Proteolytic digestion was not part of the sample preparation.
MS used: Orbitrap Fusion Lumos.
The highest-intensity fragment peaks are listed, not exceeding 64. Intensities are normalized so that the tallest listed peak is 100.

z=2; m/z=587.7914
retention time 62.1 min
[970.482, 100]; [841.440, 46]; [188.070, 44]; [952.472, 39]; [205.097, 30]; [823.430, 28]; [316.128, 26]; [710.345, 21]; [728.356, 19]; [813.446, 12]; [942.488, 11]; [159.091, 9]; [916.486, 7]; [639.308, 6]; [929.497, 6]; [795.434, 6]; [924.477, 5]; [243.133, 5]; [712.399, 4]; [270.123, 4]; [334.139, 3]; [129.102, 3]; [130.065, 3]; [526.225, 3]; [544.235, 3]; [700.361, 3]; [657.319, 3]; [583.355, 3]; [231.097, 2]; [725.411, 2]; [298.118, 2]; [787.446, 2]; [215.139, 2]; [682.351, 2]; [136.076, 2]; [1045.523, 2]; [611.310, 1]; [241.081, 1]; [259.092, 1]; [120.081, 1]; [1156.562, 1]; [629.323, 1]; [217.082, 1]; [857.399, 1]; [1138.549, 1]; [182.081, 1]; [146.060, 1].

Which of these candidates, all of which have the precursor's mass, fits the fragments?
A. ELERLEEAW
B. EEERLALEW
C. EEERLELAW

Choose B, EEERLALEW. The matched b and y ions number 4 for A, 11 for B and 8 for C.

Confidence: 99%
Fragment assignments: 205.097 (y1), 334.139 (y2), 787.446 (y6), 916.486 (y7), 1045.523 (y8), 259.092 (b2), 544.235 (b4), 657.319 (b5), 728.356 (b6), 841.440 (b7), 970.482 (b8), 316.128 (y2-H2O), 241.081 (b2-H2O), 526.225 (b4-H2O), 639.308 (b5-H2O), 710.345 (b6-H2O), 823.430 (b7-H2O), 952.472 (b8-H2O), 231.097 (a2), 629.323 (a5), 700.361 (a6), 813.446 (a7), 942.488 (a8), 215.139 (int LE-CO), 243.133 (int LE), 159.091 (W immonium)